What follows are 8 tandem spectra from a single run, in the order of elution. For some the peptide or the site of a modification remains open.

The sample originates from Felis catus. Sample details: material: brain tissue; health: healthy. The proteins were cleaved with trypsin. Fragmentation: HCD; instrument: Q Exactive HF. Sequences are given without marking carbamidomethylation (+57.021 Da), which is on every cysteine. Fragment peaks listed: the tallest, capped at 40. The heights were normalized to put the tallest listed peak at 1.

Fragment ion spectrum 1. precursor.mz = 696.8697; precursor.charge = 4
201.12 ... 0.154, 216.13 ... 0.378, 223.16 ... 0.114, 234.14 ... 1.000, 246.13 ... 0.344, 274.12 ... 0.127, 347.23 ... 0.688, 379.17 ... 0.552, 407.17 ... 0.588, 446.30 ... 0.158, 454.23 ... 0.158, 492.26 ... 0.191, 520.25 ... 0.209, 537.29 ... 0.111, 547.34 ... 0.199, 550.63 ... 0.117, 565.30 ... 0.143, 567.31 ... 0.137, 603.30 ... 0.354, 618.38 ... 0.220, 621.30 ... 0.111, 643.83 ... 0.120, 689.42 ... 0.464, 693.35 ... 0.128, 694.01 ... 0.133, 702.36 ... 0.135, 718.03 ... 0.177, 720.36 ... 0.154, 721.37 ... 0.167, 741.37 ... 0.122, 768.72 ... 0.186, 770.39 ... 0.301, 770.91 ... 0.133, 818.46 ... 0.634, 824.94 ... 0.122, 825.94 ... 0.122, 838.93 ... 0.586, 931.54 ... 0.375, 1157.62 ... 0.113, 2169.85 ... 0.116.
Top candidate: QGTHITVVSHSRPVGHCLEAATVLSK
Confidence: good, 90%
Intensity explained: 68%
From protein: Pyruvate dehydrogenase E1 component subunit beta (PDHB, A0ABI7YSZ8)
Residues: 233-258
Species: Felis catus
Fragment assignments: {"234.14": "y2", "347.23": "y3", "446.30": "y4", "547.34": "y5", "618.38": "y6", "689.42": "y7", "818.46": "y8", "931.54": "y9", "537.29": "b5", "565.30": "b16+++", "216.13": "y2-H2O", "407.17": "b4-NH3", "520.25": "b5-NH3", "621.30": "b6-NH3", "720.36": "b7-NH3", "643.83": "b12-NH3++", "770.39": "b15-NH3++", "838.93": "b16-NH3++", "201.12": "TV internal", "246.13": "CL-CO internal", "274.12": "CL internal"}

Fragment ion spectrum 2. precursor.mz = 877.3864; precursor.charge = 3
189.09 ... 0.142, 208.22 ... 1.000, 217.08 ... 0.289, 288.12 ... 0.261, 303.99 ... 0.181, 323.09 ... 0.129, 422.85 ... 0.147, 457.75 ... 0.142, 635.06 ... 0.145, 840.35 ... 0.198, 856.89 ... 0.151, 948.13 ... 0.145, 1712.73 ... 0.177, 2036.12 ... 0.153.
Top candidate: SEAASVSATNPAQGEDFKMDEGNFK
Confidence: tentative, 60%
Alternatives: other, tentative, 40%
Fragment assignments: {"840.35": "y7", "1712.73": "y15", "856.89": "y15++", "217.08": "b2", "288.12": "b3", "189.09": "a2"}

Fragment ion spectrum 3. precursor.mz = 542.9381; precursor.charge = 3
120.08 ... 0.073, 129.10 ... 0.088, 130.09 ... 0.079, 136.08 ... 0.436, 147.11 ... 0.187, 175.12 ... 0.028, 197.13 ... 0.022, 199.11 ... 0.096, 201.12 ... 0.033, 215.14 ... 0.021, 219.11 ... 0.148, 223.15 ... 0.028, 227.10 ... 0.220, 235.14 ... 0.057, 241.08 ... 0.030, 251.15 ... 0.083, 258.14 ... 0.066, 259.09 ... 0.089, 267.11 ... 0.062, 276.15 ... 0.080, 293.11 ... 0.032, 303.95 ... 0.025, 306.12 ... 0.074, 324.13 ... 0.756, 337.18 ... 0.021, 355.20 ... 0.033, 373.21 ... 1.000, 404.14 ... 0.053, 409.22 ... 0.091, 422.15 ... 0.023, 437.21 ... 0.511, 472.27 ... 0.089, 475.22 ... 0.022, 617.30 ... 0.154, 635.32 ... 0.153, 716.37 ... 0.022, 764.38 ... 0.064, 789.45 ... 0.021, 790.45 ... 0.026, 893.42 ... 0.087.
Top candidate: DAHIPTVEEYVPEK
Confidence: firm, 99%
Intensity explained: 93%
From protein: Microtubule-associated protein (MAP2, A0ABI7YUH5)
Residues: 556-569
Species: Felis catus
Fragment assignments: {"147.11": "y1", "276.15": "y2", "373.21": "y3", "472.27": "y4", "764.38": "y6", "893.42": "y7", "324.13": "b3", "437.21": "b4", "219.11": "b4++", "635.32": "b6", "129.10": "y1-H2O", "130.09": "y1-NH3", "258.14": "y2-H2O", "355.20": "y3-H2O", "306.12": "b3-H2O", "617.30": "b6-H2O", "716.37": "b7-H2O", "409.22": "a4", "197.13": "VP internal", "199.11": "PT internal", "201.12": "TV internal", "223.15": "HI-CO internal", "227.10": "PE internal", "241.08": "EE-H2O internal", "251.15": "HI internal", "259.09": "EE internal", "293.11": "EY internal", "404.14": "EEY-H2O internal", "422.15": "EEY internal", "136.08": "Y immonium"}

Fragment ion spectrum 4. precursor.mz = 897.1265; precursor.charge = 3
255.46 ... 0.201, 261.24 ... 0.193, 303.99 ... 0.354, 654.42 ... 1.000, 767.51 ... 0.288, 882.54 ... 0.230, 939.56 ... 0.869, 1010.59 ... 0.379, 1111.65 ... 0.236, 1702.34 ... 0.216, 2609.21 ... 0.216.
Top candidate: KTFSHELSDFGLESTAGDIPVVAIR
Confidence: good, 90%
Intensity explained: 72%
From protein: Protein disulfide-isomerase (PDIA3, A0ABI8ACP4)
Residues: 305-329
Species: Felis catus
Fragment assignments: {"654.42": "y6", "767.51": "y7", "882.54": "y8", "939.56": "y9", "1010.59": "y10", "1111.65": "y11"}

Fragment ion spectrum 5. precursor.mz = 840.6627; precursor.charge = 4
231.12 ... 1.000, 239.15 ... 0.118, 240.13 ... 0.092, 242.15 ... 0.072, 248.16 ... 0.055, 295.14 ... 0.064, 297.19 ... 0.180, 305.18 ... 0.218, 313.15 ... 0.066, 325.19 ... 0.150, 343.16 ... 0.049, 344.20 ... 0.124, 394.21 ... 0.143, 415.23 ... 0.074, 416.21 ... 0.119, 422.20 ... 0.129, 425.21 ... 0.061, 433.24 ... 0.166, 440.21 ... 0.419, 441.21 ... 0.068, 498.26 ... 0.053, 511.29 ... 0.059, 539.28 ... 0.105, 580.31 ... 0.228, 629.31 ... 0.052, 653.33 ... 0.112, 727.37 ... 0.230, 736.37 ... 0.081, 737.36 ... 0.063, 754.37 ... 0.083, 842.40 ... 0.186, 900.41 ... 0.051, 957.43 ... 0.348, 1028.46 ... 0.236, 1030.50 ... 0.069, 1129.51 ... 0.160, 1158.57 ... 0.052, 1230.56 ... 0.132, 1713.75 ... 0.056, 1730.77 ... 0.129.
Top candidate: MVIPGGIDVNTYLQKPSQGMTTADDFFQGTK
Confidence: good, 90%
Intensity explained: 75%
From protein: Amidohydrolase-related domain-containing protein (CRMP1, A0ABI7Y6J8)
Residues: 178-208
Species: Felis catus
Fragment assignments: {"248.16": "y2", "305.18": "y3", "433.24": "y4", "580.31": "y5", "727.37": "y6", "842.40": "y7", "957.43": "y8", "1028.46": "y9", "1129.51": "y10", "1230.56": "y11", "1730.77": "y16", "231.12": "b2", "344.20": "b3", "415.23": "y4-H2O", "416.21": "y4-NH3", "1713.75": "y16-NH3", "242.15": "LQ internal", "295.14": "PSQ-H2O internal", "313.15": "PSQ internal", "325.19": "IPGG internal", "343.16": "GGID internal", "440.21": "PGGID internal", "539.28": "PGGIDV internal"}

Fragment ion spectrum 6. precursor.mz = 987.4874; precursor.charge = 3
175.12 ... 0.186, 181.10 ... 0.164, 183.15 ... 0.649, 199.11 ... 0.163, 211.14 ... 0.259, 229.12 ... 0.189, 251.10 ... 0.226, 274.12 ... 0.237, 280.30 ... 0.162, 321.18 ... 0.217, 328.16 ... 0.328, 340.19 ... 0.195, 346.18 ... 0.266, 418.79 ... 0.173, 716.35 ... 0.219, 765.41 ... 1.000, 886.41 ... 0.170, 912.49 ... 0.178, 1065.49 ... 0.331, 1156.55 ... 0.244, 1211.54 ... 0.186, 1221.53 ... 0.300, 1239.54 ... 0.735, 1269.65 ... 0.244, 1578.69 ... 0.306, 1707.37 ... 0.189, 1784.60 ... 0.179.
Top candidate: IRESETFSDSSPIEIIDEFPTFVSSK
Confidence: good, 90%
Intensity explained: 74%
From protein: Reticulon (RTN4, A0ABI7VS56)
Residues: 854-879
Species: Felis catus
Fragment assignments: {"321.18": "y3", "765.41": "y7", "912.49": "y8", "1156.55": "y10", "1269.65": "y11", "716.35": "b6", "1065.49": "b9", "1239.54": "b11", "1221.53": "b11-H2O", "181.10": "PT-H2O internal", "183.15": "PI-CO internal", "199.11": "PT internal", "211.14": "PI internal", "229.12": "ID internal", "328.16": "FPT-H2O internal", "340.19": "PIE internal", "346.18": "FPT internal"}

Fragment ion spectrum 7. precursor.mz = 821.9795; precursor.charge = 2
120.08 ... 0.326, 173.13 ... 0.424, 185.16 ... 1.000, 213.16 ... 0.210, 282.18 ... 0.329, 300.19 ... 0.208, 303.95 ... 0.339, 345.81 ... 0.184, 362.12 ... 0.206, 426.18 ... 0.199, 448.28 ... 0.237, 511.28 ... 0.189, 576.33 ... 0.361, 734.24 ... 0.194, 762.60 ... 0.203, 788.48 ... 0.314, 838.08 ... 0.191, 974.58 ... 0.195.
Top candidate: LVSLQQWLVQLTSK
Confidence: good, 90%
Intensity explained: 50%
Fragment assignments: {"448.28": "y4", "576.33": "y5", "788.48": "y7", "213.16": "b2", "300.19": "b3", "282.18": "b3-H2O", "185.16": "a2"}

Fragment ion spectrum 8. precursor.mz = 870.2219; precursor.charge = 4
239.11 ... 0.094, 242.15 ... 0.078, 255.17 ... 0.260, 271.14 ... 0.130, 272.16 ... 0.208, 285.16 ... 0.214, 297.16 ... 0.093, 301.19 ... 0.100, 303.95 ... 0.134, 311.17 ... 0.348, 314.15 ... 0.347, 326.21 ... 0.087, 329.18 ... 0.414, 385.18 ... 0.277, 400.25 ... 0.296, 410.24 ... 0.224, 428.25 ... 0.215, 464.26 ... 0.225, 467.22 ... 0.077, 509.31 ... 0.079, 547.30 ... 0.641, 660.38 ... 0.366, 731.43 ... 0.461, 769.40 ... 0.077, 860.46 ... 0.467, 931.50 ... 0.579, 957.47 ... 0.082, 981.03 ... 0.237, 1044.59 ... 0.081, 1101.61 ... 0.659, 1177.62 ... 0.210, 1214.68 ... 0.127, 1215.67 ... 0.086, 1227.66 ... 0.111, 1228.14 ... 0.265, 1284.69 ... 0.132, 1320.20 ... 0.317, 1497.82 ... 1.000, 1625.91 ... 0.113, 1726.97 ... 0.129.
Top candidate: SLAGVVNAQALTSAFSPHTKPWIGLAEALGALMR
Confidence: good, 90%
Intensity explained: 82%
From protein: D-3-phosphoglycerate dehydrogenase (PHGDH, A0ABI8A0S0)
Residues: 311-344
Species: Felis catus
Fragment assignments: {"547.30": "y5", "660.38": "y6", "731.43": "y7", "860.46": "y8", "931.50": "y9", "1044.59": "y10", "1101.61": "y11", "1214.68": "y12", "1497.82": "y14", "1625.91": "y15", "1726.97": "y16", "981.03": "y18++", "1227.66": "y23++", "272.16": "b3", "329.18": "b4", "428.25": "b5", "311.17": "b4-H2O", "410.24": "b5-H2O", "509.31": "b6-H2O", "301.19": "a4", "400.25": "a5", "239.11": "HT internal", "242.15": "LAG internal", "271.14": "AQA internal", "285.16": "VNA internal", "314.15": "NAQ internal", "385.18": "NAQA internal", "464.26": "PHTK internal"}